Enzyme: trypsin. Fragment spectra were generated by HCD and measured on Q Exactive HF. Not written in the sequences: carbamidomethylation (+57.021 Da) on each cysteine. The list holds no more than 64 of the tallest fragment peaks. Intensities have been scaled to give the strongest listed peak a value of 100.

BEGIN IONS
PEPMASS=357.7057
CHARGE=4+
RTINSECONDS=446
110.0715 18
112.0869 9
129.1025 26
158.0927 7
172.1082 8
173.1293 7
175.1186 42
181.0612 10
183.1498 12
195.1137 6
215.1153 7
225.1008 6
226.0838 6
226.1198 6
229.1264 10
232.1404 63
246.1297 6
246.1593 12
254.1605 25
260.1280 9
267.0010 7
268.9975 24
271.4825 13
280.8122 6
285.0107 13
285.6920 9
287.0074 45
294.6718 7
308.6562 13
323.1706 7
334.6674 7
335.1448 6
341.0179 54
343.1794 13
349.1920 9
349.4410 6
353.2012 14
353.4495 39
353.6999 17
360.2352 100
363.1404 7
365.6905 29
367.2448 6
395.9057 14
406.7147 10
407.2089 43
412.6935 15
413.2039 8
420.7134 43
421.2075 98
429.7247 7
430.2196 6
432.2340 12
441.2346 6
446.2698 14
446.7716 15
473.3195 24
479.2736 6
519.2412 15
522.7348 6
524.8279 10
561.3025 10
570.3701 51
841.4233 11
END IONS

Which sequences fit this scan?
QNHRPPQPLKGR
Confidence: 99%

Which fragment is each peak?
110.0715: imm(H), 112.0869: imm(R-NH3), 158.0927: y1-NH3+, 172.1082: y3-NH3++, 175.1186: y1+, 195.1137: internal PP, 215.1153: a2+, 225.1008: b2-H2O+, 226.0838: b2-NH3+, 226.1198: internal PQ, 232.1404: y2+, 254.1605: internal RP, 260.1280: b4-NH3++, 285.6920: y5++, 323.1706: internal PPQ, 353.2012: prec-H2O++++, 353.4495: prec-NH3++++, 353.6999: prec-NH3++++ iso1, 360.2352: y3+, 363.1404: b3-NH3+, 365.6905: b6++, 395.9057: y10+++, 420.7134: b7-H2O++, 421.2075: b7-NH3++, 429.7247: b7++, 446.7716: y8++, 473.3195: y4+, 479.2736: internal RPPQ, 519.2412: b4-NH3+, 524.8279: y9++, 570.3701: y5+

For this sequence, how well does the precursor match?
+2.2 ppm, based on a calculated m/z of 357.7049.

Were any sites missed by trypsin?
1: after K10.

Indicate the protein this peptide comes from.
Carbonic anhydrase (LOC100847874, A0A0A0MP99), residues 244 to 255; the same sequence is also encoded elsewhere (other genes: 1).